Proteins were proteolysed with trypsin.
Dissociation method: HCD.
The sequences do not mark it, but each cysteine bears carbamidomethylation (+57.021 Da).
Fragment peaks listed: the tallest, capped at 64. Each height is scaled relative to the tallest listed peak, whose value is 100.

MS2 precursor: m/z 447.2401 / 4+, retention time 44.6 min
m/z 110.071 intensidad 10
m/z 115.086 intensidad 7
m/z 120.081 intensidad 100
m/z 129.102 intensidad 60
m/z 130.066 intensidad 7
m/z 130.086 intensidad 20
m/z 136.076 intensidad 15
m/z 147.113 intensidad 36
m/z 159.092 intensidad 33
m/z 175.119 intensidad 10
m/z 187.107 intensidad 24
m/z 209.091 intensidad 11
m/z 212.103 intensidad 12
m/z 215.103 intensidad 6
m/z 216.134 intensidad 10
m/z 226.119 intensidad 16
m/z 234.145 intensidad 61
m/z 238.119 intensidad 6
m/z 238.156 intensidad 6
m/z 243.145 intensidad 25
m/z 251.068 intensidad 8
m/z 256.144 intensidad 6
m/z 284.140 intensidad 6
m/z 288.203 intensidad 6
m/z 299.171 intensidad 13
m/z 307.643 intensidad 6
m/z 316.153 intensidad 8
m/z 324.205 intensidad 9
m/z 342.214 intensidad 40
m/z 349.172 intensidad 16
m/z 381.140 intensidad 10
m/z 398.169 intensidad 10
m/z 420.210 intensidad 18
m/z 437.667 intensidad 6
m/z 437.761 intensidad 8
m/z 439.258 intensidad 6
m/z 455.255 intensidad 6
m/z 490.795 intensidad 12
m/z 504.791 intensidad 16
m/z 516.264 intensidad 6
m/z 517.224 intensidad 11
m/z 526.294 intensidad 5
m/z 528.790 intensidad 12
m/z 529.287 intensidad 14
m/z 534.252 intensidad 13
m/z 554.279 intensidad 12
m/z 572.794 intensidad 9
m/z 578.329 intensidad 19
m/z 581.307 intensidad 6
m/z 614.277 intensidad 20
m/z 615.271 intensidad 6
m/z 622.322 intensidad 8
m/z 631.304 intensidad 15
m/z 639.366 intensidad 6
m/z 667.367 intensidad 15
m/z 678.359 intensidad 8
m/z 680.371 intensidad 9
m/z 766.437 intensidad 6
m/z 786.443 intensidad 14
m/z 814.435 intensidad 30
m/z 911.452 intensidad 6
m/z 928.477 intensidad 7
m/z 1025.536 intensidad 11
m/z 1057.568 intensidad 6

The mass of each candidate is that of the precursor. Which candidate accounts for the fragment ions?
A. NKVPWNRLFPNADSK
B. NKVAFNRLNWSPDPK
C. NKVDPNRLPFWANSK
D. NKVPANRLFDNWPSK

Final answer: A, NKVPWNRLFPNADSK.

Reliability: 99%
Annotated peaks: 147.113: y1 | 234.145: y2 | 349.172: y3 | 420.210: y4 | 534.252: y5 | 631.304: y6 | 316.153: y6++ | 581.307: y10++ | 243.145: b2 | 342.214: b3 | 299.171: b7+++ | 504.791: b8++ | 578.329: b9++ | 129.102: y1-H2O | 130.086: y1-NH3 | 216.134: y2-H2O | 517.224: y5-NH3 | 614.277: y6-NH3 | 307.643: y6-NH3++ | 572.794: y10-NH3++ | 226.119: b2-NH3 | 324.205: b3-H2O | 212.103: PN internal | 256.144: PW-CO internal | 284.140: PW internal | 398.169: PNAD internal | 667.367: PWNRL internal | 814.435: PWNRLF internal | 120.081: F immonium | 159.092: W immonium